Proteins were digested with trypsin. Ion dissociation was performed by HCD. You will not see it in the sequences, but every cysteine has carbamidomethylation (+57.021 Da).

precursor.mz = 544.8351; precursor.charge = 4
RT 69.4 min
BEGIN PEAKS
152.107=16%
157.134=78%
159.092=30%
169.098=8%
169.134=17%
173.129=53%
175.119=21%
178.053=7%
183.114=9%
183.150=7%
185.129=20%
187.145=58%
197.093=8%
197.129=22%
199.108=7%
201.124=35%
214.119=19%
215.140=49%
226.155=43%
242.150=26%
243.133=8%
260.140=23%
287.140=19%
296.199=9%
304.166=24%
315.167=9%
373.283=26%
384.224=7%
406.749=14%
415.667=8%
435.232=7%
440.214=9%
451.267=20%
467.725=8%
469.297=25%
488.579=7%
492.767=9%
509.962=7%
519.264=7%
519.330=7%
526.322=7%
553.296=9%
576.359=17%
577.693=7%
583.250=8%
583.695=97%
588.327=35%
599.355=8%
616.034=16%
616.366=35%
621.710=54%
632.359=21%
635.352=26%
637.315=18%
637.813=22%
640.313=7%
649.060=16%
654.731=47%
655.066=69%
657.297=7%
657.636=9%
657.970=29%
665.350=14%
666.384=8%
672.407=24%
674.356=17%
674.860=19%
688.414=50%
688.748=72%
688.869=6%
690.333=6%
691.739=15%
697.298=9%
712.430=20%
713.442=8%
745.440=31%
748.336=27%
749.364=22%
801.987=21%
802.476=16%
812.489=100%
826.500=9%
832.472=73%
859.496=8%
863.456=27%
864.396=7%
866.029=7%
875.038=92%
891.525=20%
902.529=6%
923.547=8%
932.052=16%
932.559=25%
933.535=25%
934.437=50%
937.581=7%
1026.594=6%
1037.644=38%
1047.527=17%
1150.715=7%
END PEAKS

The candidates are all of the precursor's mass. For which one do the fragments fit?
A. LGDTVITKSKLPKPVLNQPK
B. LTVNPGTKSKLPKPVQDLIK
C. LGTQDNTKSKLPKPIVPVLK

Pick B, LTVNPGTKSKLPKPVQDLIK. Number of matched b and y ions: 2 for A, 18 for B and 1 for C.

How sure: 0.99
Peak labels: 187.145 -> y3^2; 197.129 -> b2-18; 215.140 -> b2; 296.199 -> b3-18; 315.167 -> internal TVN; 373.283 -> y3; 384.224 -> internal PGTK; 406.749 -> y7^2; 440.214 -> internal PVQD; 519.330 -> y9^2; 553.296 -> internal PVQDL; 583.695 -> y16^3; 599.355 -> internal PGTKSK; 616.366 -> y5; 621.710 -> y17^3; 654.731 -> y18^3; 655.066 -> y18^3+i; 666.384 -> internal PVQDLI; 688.414 -> y19^3; 688.748 -> y19^3+i; 812.489 -> y7; 826.500 -> y15^2; 866.029 -> y16-18^2; 875.038 -> y16^2; 902.529 -> b17^2; 923.547 -> y8-17; 932.052 -> y17^2; 932.559 -> y17^2+i; 1026.594 -> b10; 1037.644 -> y9; 1150.715 -> y10